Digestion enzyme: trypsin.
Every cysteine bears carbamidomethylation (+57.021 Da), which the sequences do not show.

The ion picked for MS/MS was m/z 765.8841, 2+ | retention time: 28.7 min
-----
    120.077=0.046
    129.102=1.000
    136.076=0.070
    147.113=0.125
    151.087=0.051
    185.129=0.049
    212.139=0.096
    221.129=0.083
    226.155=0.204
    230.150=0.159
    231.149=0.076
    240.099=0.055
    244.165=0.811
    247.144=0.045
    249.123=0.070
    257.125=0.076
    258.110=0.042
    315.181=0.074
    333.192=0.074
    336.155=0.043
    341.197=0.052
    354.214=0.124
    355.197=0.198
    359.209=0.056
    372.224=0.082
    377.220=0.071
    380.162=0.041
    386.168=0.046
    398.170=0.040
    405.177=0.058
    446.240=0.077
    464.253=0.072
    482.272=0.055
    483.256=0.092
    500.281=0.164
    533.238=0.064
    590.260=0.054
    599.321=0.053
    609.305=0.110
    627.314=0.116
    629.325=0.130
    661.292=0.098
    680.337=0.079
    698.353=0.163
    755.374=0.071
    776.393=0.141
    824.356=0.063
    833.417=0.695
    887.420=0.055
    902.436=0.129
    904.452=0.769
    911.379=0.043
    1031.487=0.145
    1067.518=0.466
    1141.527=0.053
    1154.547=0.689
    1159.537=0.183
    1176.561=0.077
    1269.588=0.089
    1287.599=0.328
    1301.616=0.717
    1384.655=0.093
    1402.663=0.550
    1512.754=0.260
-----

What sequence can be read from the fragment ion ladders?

With m/z 765.8841 and charge 2+, the precursor has a neutral mass of 1529.754 Da.

In the y series, reading runs from the C-terminus and begins at water plus a proton (19.018):
y1 147.113: +128.095 = K
y2 244.165: +97.052 = P
y3 372.224: +128.059 = Q
y4 500.281: +128.057 = Q
y5 629.325: +129.044 = E
y6 776.393: +147.068 = F
y7 833.417: +57.024 = G
y8 904.452: +71.035 = A
y9 1067.518: +163.066 = Y
y10 1154.547: +87.029 = S
y11 1301.616: +147.069 = F
y12 1402.663: +101.047 = T
Subtracting the last y ion from MH+: 128.10 = K

Stepping through the b ions from the N-terminus, beginning from a proton (1.007):
b2 230.150: +229.143 = possibly K + T (order not shown)
b3 377.220: +147.070 = F
b4 464.253: +87.033 = S
b5 627.314: +163.061 = Y
b6 698.353: +71.039 = A
b7 755.374: +57.021 = G
b8 902.436: +147.062 = F
b9 1031.487: +129.051 = E
b10 1159.537: +128.050 = Q
b11 1287.599: +128.062 = Q
b12 1384.655: +97.056 = P
Delta mass, final b ion to full peptide (MH+ minus water): 128.10 = K

The match is the peptide KTFSYAGFEQQPK. Its calculated mass is 1529.751 Da.

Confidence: 0.99
Fragment annotation: y1 (147.11), y2 (244.17), y3 (372.22), y4 (500.28), y5 (629.33), y6 (776.39), y7 (833.42), y8 (904.45), y9 (1067.52), y10 (1154.55), y11 (1301.62), y12 (1402.66), b2 (230.15), b3 (377.22), b4 (464.25), b5 (627.31), b6 (698.35), b7 (755.37), b8 (902.44), b9 (1031.49), b10 (1159.54), b11 (1287.60), b12 (1384.66), y1-H2O (129.10), y2-H2O (226.16), y3-H2O (354.21), y3-NH3 (355.20), y4-H2O (482.27), y4-NH3 (483.26), y8-NH3 (887.42), b2-H2O (212.14), b3-H2O (359.21), b4-H2O (446.24), b5-H2O (609.31), b6-H2O (680.34), b10-H2O (1141.53), b11-H2O (1269.59), a5 (599.32), TF-CO internal (221.13), EQ-H2O internal (240.10), TF internal (249.12), QQ internal (257.13), EQ internal (258.11), TFS internal (336.16), FSY-H2O internal (380.16), EQQ internal (386.17), FSY internal (398.17), FEQ internal (405.18), FEQQ internal (533.24), Y immonium (136.08)